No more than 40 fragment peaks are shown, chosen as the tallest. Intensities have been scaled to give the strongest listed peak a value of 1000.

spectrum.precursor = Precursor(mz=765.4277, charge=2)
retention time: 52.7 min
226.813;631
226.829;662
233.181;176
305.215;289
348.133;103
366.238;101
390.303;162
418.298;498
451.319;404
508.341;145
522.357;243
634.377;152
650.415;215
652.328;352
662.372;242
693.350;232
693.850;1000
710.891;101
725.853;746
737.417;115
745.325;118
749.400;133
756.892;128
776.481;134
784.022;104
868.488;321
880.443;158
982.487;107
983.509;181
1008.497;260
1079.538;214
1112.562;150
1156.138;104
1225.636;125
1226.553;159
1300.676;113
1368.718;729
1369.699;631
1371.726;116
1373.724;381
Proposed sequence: [+304.2071]-IEDSMQAK[+304.2071] [99%]
Modifications: a TMTpro tag on the N-terminus and a TMTpro tag on K8
Calculated monoisotopic mass: 1528.8416 Da
Intensity explained: 33%
Bonds covered: 7 of 7
Protein: Ribonuclease R (vacB, Q6MQN7)
Residues: 104-111
Protein's organism: Bdellovibrio bacteriovorus
Measured neutral mass: 1528.841 Da
Order taken from the database: none
Marked peaks:
451.319: y1
522.357: y2
650.415: y3
868.488: y5
983.509: y6
1112.562: y7
418.298: b1
662.372: b3
749.400: b4
880.443: b5
1008.497: b6
1079.538: b7
390.303: a1
634.377: a3
305.215: tag ion

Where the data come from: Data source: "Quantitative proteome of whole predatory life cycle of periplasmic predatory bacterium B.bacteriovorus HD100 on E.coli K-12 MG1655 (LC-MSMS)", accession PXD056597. The sample is from Bdellovibrio bacteriovorus HD100. Sample details: strain: HD100 and K-12 MG1655; material: cell pellet; genotype: wild type; medium: Ca/HEPES buffer. Proteins were digested with trypsin. Instrument of acquisition: Orbitrap Fusion Lumos.